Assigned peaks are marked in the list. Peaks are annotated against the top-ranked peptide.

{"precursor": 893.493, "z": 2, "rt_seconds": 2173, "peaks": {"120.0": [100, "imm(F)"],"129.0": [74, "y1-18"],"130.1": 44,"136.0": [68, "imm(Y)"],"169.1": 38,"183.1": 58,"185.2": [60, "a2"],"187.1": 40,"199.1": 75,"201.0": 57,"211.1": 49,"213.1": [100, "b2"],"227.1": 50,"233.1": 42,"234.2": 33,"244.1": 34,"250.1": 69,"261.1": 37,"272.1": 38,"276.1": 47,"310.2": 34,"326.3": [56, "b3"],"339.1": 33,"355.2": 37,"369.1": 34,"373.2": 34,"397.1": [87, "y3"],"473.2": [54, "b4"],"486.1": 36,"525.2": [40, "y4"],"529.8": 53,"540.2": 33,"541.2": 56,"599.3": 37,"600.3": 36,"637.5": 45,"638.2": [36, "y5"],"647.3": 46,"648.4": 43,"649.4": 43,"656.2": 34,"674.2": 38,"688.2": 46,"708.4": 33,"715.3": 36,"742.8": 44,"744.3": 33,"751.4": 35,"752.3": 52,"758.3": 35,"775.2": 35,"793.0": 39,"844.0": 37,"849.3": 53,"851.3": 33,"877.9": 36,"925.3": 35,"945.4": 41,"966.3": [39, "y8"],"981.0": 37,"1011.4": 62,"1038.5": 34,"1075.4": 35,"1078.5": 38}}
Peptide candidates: {"LVLFYLANDVIQYSK": "very strong, 99%"}
Modified residues: none
Chemical formula: C86H132N18O23
Monoisotopic mass: 1784.9713 Da
Explained intensity: 24%
Bonds covered: 7 of 14
Residues whose order the peaks leave open: L1-V2, Y5-A7, N8-V10, Y13-K15

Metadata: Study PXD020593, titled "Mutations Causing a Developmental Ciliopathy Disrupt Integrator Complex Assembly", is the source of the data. The study covers Drosophila melanogaster and Homo sapiens. Experimental condition: strain: S2. Digested with trypsin. The measurements were made on Orbitrap Fusion. Fragment masses are of low resolution, good to about 0.5 m/z.